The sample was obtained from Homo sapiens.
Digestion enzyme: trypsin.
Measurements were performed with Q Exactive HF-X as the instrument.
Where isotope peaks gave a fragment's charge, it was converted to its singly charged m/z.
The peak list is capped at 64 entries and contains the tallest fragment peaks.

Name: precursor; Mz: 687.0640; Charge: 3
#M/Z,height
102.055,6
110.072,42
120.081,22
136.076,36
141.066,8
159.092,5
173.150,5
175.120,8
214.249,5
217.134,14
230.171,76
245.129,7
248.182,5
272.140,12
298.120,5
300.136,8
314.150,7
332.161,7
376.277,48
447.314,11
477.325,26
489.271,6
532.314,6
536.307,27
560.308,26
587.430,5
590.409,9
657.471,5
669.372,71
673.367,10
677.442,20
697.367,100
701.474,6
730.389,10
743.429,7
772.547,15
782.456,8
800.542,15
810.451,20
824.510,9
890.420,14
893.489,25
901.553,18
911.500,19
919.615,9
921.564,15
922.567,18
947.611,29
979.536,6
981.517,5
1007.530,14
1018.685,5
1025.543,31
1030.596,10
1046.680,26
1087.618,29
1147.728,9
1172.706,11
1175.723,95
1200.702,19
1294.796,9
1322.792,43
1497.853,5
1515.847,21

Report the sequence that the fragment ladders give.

Since the precursor at m/z 687.0640 has charge 3+, its neutral mass is 2058.170 Da.

Starting from water plus a proton (19.018), the y series reads from the C-terminus:
y1 376.277: +357.259 = K(+229.16)
y2 477.325: +101.048 = T
y3 590.409: +113.084 = L/I
y4 677.442: +87.033 = S
y5 824.510: +147.068 = F
y6 921.564: +97.054 = P
Remaining mass between the last y ion and MH+: 1137.61 = residues not identified by this step

The b series goes from the N-terminus, and its starting value is a proton (1.007):
b2 489.271: +488.264 = possibly C(+57.02) + V, or M + Q, after taking off the terminal +229.16 (order not shown)
b3 560.308: +71.037 = A
b4 697.367: +137.059 = H
b5 810.451: +113.084 = L/I
b6 911.500: +101.049 = T
b7 1025.543: +114.043 = N

Between the cleavages of b 1025.543 and y 921.564, by the precursor mass: 113.08 = L/I

Partial sequence: <gap 488.264>AHLTNLPFSLTK[TMT6plex]. L is written for L/I.

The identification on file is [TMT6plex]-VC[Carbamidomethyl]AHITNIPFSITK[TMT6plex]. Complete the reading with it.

Gap 488.264 -> [TMT6plex]-VC[Carbamidomethyl] (488.262)
The whole peptide comes to 2058.170 Da, against 2058.170 measured.

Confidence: almost certain
Labelled peaks: {"Imm-H": 110.072, "Imm-F": 120.081, "whole tag": 230.171, "int. PFS-H2O": 314.150, "int. PFS": 332.161, "y1": 376.277, "y2": 477.325, "b2": 489.271, "a3": 532.314, "b3": 560.308, "y3": 590.409, "a4": 669.372, "y4": 677.442, "b4": 697.367, "a5": 782.456, "b5": 810.451, "y5": 824.510, "b6-H2O": 893.489, "b6": 911.500, "y6": 921.564, "b7-H2O": 1007.530, "b7": 1025.543}